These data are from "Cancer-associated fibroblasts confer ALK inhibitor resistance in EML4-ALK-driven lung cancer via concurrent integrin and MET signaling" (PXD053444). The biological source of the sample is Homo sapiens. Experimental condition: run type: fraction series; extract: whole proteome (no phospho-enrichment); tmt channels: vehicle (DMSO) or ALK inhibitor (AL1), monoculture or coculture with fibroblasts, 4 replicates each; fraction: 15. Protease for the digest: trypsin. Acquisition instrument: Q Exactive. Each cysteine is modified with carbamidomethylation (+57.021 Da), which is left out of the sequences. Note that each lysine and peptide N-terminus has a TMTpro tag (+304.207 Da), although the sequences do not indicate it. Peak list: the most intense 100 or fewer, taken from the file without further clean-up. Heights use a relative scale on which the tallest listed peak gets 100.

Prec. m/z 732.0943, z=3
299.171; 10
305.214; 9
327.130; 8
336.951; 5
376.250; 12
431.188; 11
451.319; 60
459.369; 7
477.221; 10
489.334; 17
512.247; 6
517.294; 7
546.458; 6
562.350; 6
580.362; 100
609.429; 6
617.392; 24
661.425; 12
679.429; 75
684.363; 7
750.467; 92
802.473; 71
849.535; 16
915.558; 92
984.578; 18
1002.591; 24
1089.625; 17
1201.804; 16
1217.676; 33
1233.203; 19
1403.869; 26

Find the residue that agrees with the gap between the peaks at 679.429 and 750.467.
The spacing comes out at 71.038. That corresponds to alanine (A), residue mass 71.037.

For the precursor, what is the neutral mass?
It comes to 2193.261 Da, via (m/z − 1.00728) × 3.

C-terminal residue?
That is lysine (K).

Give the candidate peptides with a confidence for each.
  ALQGQISSQQVAVEK (prob. 0.99)

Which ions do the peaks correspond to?
451.319 -> y1, 580.362 -> y2, 679.429 -> y3, 750.467 -> y4, 849.535 -> y5, 376.250 -> b1, 489.334 -> b2, 617.392 -> b3, 802.473 -> b5, 915.558 -> b6, 1002.591 -> b7, 1089.625 -> b8, 1217.676 -> b9, 562.350 -> y2-H2O, 661.425 -> y3-H2O, 984.578 -> b7-H2O, 299.171 -> internal-LQG, 431.188 -> internal-SSQQ, 305.214 -> cleaved tag

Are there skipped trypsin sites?
None.

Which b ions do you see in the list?
b1, b2, b3, b5, b6, b7, b8 and b9.